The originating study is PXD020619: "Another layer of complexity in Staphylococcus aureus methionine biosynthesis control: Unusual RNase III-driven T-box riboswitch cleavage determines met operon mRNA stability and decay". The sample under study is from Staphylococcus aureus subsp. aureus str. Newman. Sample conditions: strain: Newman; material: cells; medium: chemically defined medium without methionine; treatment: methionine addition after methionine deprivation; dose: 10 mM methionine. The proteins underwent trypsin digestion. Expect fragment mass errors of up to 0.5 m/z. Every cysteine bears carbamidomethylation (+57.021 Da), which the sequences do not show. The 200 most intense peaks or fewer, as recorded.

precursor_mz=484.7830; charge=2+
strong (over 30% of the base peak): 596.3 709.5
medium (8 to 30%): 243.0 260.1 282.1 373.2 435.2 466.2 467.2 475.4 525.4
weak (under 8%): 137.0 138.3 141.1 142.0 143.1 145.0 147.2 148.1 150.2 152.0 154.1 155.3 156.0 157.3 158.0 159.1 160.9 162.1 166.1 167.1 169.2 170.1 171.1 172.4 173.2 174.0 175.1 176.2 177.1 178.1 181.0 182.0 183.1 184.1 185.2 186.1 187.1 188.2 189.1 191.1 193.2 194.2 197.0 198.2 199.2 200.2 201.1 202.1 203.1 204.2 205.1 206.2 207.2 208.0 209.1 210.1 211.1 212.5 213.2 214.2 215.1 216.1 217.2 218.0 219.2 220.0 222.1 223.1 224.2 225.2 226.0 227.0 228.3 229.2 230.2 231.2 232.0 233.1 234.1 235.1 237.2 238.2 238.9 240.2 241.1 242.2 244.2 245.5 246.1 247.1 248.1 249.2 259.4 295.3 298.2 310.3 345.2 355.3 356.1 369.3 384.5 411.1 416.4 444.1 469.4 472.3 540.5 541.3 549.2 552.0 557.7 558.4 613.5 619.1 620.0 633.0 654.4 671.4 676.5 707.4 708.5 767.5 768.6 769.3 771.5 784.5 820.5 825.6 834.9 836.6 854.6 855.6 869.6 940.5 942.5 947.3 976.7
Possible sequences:
1) VCLANLLR[Label:13C(6)15N(4)] (99%)
Theoretical neutral mass: 967.5512 Da
Error: +0.2 ppm
Protein: Fructose-1,6-bisphosphatase class 3 (fbp, A6QK04)
Observed mass: 967.551 Da
Annotated peaks: 709.5 = y(6) | 596.3 = y(5) | 260.1 = b(2) | 435.2 = y(7)++ | 525.4 = y(4) | 373.2 = b(3) | 243.0 = b(2)-NH3 | 298.2 = y(2) | 869.6 = y(7) | 444.1 = b(4) | 185.2 = y(1) | 654.4 = b(6)-NH3 | 767.5 = b(7)-NH3 | 232.0 = a(2) | 671.4 = b(6) | 784.5 = b(7) | 541.3 = b(5)-NH3 | 768.6 = b(7)-NH3 isotope